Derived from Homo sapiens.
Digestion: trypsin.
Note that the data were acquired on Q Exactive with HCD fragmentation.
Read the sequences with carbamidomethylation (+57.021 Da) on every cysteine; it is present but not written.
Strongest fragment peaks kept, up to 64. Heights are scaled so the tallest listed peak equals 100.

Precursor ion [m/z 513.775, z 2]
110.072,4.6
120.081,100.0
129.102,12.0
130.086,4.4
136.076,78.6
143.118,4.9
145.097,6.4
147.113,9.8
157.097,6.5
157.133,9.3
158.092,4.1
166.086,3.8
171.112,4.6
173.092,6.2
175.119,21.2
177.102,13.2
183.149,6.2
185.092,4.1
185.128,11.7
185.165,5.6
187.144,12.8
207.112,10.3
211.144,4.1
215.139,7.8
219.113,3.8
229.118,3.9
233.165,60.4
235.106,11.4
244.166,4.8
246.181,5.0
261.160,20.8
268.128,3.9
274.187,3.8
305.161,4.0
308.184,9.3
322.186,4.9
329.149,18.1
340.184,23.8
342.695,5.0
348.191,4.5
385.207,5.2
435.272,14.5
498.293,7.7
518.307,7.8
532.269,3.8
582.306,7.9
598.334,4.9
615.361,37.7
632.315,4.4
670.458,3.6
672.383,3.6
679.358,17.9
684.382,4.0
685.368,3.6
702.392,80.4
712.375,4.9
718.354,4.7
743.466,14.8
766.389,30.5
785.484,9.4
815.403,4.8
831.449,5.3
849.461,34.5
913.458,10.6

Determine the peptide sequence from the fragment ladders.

The precursor sits at m/z 513.775 with charge 2+, so the neutral mass is 1025.535 Da.

y ladder, starting at 19.018 for water plus a proton, read from the C-terminus:
y1 175.119: +156.101 = R
y2 322.186: +147.067 = F
y3 435.272: +113.086 = L/I
y4 582.306: +147.034 = M(+15.99)
y5 679.358: +97.052 = P
y6 766.389: +87.031 = S
y7 913.458: +147.069 = F
Final y -> MH+: 113.08 = L/I

b ladder from the N-terminus, baseline proton = 1.007:
b2 261.160: +260.153 = a gap that fits F + L/I (order open)
b3 348.191: +87.031 = S

Match: IFSPM(ox)LFR, calculated mass 1025.537 Da. These steps cannot tell L from I.

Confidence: firm
Fragment assignments: 175.119 [y1+], 322.186 [y2+], 435.272 [y3+], 582.306 [y4+], 679.358 [y5+], 340.184 [y5++], 766.389 [y6+], 913.458 [y7+], 261.160 [b2+], 348.191 [b3+], 158.092 [y1-NH3+], 305.161 [y2-NH3+], 518.307 [y4-CH4SO+], 615.361 [y5-CH4SO+], 308.184 [y5-CH4SO++], 702.392 [y6-CH4SO+], 849.461 [y7-CH4SO+], 233.165 [a2+], 120.081 [Imm-F]